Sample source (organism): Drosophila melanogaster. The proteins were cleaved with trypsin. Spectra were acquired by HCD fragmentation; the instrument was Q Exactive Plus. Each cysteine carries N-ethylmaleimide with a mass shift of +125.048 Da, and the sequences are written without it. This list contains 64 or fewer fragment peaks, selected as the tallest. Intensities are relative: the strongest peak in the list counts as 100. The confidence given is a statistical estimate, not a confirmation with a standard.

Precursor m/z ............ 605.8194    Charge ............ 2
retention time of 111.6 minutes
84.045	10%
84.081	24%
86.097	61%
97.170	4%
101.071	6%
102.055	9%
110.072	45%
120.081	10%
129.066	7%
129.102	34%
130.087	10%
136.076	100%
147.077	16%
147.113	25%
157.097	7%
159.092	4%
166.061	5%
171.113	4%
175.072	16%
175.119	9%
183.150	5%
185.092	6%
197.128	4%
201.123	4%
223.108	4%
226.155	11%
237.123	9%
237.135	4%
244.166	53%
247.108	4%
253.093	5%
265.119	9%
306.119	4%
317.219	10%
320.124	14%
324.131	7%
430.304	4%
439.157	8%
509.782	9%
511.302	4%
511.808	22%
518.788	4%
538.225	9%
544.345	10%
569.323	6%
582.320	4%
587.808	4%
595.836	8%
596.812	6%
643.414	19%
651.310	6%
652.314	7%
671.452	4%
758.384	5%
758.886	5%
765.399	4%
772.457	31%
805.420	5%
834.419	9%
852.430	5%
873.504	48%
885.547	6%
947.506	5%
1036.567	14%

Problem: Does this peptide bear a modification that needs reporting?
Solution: No modification to report.

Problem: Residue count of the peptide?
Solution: Number of residues: 11.

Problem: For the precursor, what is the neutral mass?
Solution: Take the m/z, subtract 1.00728, multiply what remains by 2, and you get 1209.624 Da.

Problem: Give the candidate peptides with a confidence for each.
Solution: SSYTEVNIGLK (0.99)

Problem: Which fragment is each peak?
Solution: 147.113: y1 | 317.219: y3 | 430.304: y4 | 544.345: y5 | 643.414: y6 | 772.457: y7 | 873.504: y8 | 1036.567: y9 | 518.788: y9(2+) | 175.072: b2 | 129.102: y1-H2O | 130.087: y1-NH3 | 509.782: y9-H2O(2+) | 320.124: b3-H2O | 147.077: a2 | 596.812: precursor-H2O(2+) | 171.113: internal IG | 237.123: internal YT-CO | 247.108: internal YT-H2O | 265.119: internal YT | 84.045: imm. E-H2O | 84.081: imm. K-NH3 | 86.097: imm. L/I | 102.055: imm. E | 136.076: imm. Y
Likely interfering peptide: ADHDVIISLPK [z=2] - 244.166: y2 | 324.131: b3 | 439.157: b4 | 538.225: b5 | 651.310: b6